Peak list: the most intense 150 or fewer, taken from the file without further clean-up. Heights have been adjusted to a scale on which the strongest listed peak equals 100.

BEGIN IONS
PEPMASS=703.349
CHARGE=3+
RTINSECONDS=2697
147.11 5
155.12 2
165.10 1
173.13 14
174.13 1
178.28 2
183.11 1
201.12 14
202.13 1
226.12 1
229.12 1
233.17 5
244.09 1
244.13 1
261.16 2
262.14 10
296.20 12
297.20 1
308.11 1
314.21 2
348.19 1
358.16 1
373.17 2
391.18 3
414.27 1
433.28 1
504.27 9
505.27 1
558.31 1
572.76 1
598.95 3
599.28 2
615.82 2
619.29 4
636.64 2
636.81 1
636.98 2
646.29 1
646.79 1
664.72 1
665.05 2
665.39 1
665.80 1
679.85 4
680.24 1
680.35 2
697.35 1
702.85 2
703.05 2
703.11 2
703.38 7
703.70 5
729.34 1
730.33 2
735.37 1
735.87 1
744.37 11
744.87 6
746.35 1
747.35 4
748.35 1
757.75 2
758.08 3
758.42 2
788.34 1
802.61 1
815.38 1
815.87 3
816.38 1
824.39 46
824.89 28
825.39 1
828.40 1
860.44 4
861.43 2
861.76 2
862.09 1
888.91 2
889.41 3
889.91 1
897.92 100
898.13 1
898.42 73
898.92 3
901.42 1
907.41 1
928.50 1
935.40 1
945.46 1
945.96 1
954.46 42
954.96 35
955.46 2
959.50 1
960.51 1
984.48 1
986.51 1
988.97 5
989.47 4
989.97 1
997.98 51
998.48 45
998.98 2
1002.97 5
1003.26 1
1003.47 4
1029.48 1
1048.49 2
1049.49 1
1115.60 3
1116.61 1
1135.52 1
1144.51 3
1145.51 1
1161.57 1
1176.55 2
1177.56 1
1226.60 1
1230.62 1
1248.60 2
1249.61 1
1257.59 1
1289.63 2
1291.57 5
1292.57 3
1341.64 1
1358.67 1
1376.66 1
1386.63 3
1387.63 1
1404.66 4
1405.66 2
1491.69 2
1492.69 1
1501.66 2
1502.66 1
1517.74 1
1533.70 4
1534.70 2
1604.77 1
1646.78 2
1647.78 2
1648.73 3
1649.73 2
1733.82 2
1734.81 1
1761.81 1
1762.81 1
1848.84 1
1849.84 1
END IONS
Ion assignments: y1 +K at 147.11 | y2 +D at 262.14 | y3 +E at 391.18 | y4 +L at 504.27 | y5 +D at 619.29 | y6 +Q at 747.35 | y7 +L at 860.44 | y8 +V at 959.50 | y9 +R at 1115.60 | y9++ at 558.31 | y10++ +D at 615.82 | y11++ +Q at 679.85 | y12++ +E at 744.37 | y13 +C(+57.02) at 1647.78 | y13++ at 824.39 | y14++ +F at 897.92 | y14+++ at 598.95 | y15++ +I at 954.46 | y15+++ at 636.64 | y16++ +S at 997.98 | b2 +LS at 201.12 | b3 +I at 314.21 | b10 at 1248.60 | b13 +LQD at 1604.77 | y2-H2O at 244.13 | y3-H2O at 373.17 | y6-H2O at 729.34 | y6-NH3 at 730.33 | y12-H2O++ at 735.37 | y13-H2O++ at 815.38 | y13-NH3++ at 815.87 | y14-H2O++ at 888.91 | y14-NH3++ at 889.41 | y15-H2O++ at 945.46 | y15-NH3++ at 945.96 | y16-H2O++ at 988.97 | b2-H2O at 183.11 | b3-H2O at 296.20 | a2 at 173.13 | prec-H2O+++ at 697.35 | internal DL at 229.12 | internal IF-CO at 233.17 | internal QD at 244.09 | internal IF at 261.16 | internal FC(+57.02) at 308.11 | internal SIF at 348.19 | internal DLE at 358.16 | a2 13C at 174.13 | b2 13C at 202.13 | b3-H2O 13C at 297.20 | y4 13C at 505.27 | y14+++ 13C at 599.28 | y15+++ 13C at 636.98 | y11++ 13C at 680.35 | y12-H2O++ 13C at 735.87 | y12++ 13C at 744.87 | y6 13C at 748.35 | y13-NH3++ 13C at 816.38 | y13++ 13C at 824.89 | y13++ 13C2 at 825.39 | y14-NH3++ 13C at 889.91 | y14++ 13C at 898.42 | y14++ 13C2 at 898.92 | y15++ 13C at 954.96 | y15++ 13C2 at 955.46 | y8 13C at 960.51 | y16-H2O++ 13C at 989.47 | y16-H2O++ 13C2 at 989.97 | y16++ 13C at 998.48 | y16++ 13C2 at 998.98 | y9 13C at 1116.61 | b10 13C at 1249.61
Sequences that fit: {"LSIFC(+57.02)EQDRVLQDLEDK": "very high"}
Chemical formula: C90H146N24O32S | Intensity explained: 82% | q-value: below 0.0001 | From protein: Pleckstrin homology domain-containing family A member 7 (PLEKHA7, Q6IQ23) | Neutral mass: 2107.025 Da | Stretches of unproven order: none

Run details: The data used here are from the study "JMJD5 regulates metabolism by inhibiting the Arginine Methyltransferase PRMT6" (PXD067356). Species in the dataset: Homo sapiens and Mus musculus. Recorded for this sample: genotype: JMJD5 catalytically dead mutant. enzyme=trypsin. Precursors were fragmented using HCD; instrument: Orbitrap Fusion Lumos.